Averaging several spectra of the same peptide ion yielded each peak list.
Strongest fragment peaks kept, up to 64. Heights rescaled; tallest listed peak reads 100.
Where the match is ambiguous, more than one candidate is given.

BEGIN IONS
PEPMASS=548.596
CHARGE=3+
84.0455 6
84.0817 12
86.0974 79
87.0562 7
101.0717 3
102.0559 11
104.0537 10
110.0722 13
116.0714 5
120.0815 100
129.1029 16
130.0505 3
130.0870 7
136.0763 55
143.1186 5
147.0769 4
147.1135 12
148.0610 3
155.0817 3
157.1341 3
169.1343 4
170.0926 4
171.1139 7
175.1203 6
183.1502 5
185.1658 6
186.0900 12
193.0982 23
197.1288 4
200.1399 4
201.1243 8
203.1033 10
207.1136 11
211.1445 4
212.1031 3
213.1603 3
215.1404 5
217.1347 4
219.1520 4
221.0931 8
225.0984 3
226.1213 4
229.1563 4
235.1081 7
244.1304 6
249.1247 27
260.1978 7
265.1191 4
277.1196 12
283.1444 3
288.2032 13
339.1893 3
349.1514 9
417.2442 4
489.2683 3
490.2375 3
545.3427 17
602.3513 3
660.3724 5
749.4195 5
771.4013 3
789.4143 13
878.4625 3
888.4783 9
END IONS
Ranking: {"FEYANMVEDIREK": "99%"}
Elemental formula: C72H110N18O24S | Theoretical neutral mass: 1642.7661 Da | Backbone bonds with an ion: 6 of 12 | Protein: Relaxosome protein TraM (traM, P10026) | Position in protein: 100-112 | Residues the ladder does not order: F1-E2, Y3-M6, I10-E12
Fragment ions: imm E-18 (84.0455); imm K-17 (84.0817); imm L/I (86.0974); imm N (87.0562); imm E (102.0559); imm M (104.0537); imm F (120.0815); y1-18 (129.1029); y1-17 (130.0870); imm Y (136.0763); y1 (147.1135); internal-AN (186.0900); internal-YA-28 (207.1136); internal-YA (235.1081); a2 (249.1247); b2 (277.1196); internal-YAN (349.1514); y4 (545.3427); y5 (660.3724); y6-18 (771.4013); y6 (789.4143); y7 (888.4783)

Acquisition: The origin of the sample is Escherichia coli. The spectra were recorded with HCD fragmentation.